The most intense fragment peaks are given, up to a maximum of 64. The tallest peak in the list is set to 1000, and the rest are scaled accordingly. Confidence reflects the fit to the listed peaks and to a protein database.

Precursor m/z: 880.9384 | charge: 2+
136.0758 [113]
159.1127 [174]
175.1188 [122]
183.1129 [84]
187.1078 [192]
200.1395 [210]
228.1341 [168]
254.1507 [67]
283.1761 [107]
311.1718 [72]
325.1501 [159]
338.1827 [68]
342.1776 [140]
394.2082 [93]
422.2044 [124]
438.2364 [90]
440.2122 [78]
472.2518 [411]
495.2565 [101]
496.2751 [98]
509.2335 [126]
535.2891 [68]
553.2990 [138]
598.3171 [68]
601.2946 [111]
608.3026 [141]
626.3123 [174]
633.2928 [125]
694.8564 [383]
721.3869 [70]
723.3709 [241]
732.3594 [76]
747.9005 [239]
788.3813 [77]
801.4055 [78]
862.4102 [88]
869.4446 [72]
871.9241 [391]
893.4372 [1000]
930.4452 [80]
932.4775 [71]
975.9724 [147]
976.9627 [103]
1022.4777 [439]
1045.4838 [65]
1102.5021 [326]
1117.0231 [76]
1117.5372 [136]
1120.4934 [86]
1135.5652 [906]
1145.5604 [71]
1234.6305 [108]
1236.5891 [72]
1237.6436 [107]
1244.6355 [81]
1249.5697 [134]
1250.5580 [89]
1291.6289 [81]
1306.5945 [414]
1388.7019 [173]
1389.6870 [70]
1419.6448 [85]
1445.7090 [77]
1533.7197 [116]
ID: SVEGPGVLEPSLEEYR
How sure: 0.99
Mods: none
Chemical formula: C77H121N19O28
Monoisotopic mass: 1759.8628 Da
Precursor error: -0.3 ppm
Bond coverage: 9 of 15
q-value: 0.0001
From protein: Family with sequence similarity 171, member A2 (Fam171a2, D3ZT47)
Observed mass: 1759.862 Da
Residues the ladder does not order: S1-V2, P5-G6, P10-E14
Fragment ions:
136.0758 [113] = imm. Y
159.1127 [174] = a2
175.1188 [122] = y1
183.1129 [84] = ?
187.1078 [192] = b2
200.1395 [210] = ?
228.1341 [168] = ?
254.1507 [67] = int(PGV)
283.1761 [107] = ?
311.1718 [72] = int(GPGV)
325.1501 [159] = ?
338.1827 [68] = y2
342.1776 [140] = ?
394.2082 [93] = ?
422.2044 [124] = ?
438.2364 [90] = ?
440.2122 [78] = ?
472.2518 [411] = ?
495.2565 [101] = ?
496.2751 [98] = int(PGVLE)
509.2335 [126] = b6-H2O
535.2891 [68] = ?
553.2990 [138] = ?
598.3171 [68] = a7
601.2946 [111] = ?
608.3026 [141] = b7-H2O
626.3123 [174] = b7
633.2928 [125] = ?
694.8564 [383] = y12^2
721.3869 [70] = b8-H2O
723.3709 [241] = y13^2
732.3594 [76] = ?
747.9005 [239] = ?
788.3813 [77] = ?
801.4055 [78] = ?
862.4102 [88] = ?
869.4446 [72] = ?
871.9241 [391] = parent-H2O^2
893.4372 [1000] = y7
930.4452 [80] = ?
932.4775 [71] = ?
975.9724 [147] = ?
976.9627 [103] = ?
1022.4777 [439] = y8
1045.4838 [65] = ?
1102.5021 [326] = ?
1117.0231 [76] = ?
1117.5372 [136] = ?
1120.4934 [86] = ?
1135.5652 [906] = y9
1145.5604 [71] = ?
1234.6305 [108] = y10
1236.5891 [72] = ?
1237.6436 [107] = ?
1244.6355 [81] = ?
1249.5697 [134] = ?
1250.5580 [89] = ?
1291.6289 [81] = ?
1306.5945 [414] = ?
1388.7019 [173] = y12
1389.6870 [70] = ?
1419.6448 [85] = ?
1445.7090 [77] = y13
1533.7197 [116] = ?

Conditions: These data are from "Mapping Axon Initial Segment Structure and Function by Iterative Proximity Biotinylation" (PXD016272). The sample was sourced from Rattus norvegicus. Recorded for this sample: strain: Sprague-Dawley; material: primary hippocampal neurons; extract: streptavidin pull-down of biotinylated proteins. Digestion protease: trypsin. The fragmentation method was HCD.